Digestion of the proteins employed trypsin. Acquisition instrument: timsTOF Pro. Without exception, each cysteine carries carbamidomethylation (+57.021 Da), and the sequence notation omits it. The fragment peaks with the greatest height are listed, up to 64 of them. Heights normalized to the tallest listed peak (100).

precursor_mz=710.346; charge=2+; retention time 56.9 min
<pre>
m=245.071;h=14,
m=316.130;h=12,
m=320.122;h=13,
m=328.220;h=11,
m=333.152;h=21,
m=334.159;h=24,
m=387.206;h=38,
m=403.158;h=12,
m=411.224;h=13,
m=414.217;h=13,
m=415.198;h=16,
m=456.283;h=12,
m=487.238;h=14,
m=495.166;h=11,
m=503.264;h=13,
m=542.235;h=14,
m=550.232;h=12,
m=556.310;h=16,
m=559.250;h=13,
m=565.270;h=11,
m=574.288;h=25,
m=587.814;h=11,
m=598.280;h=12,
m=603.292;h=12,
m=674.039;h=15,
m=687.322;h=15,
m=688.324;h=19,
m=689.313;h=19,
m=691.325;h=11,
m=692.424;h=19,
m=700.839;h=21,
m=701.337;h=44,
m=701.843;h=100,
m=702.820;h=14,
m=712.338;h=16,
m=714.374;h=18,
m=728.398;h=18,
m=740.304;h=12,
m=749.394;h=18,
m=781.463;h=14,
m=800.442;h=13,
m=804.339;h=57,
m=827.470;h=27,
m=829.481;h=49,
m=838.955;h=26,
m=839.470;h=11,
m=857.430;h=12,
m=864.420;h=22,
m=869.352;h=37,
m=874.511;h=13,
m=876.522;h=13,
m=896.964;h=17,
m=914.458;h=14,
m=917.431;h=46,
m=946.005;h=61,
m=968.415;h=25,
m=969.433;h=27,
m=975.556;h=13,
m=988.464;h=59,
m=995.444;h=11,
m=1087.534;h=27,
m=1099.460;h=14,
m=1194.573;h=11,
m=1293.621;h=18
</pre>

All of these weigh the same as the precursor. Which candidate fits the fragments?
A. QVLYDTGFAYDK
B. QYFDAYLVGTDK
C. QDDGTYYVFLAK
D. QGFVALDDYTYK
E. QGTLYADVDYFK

D = QGFVALDDYTYK. Number of matched b and y ions: 0 for A, 0 for B, 0 for C, 9 for D and 0 for E.

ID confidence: firm
Interpreted peaks: {"y3": 411.224, "y4": 574.288, "y5": 689.313, "y6": 804.339, "y7": 917.431, "y8": 988.464, "y9": 1087.534, "b3": 333.152, "b5": 503.264, "b3-NH3": 316.130, "b4-H2O": 414.217, "b4-NH3": 415.198, "parent-H2O++": 701.337, "parent-NH3++": 701.843}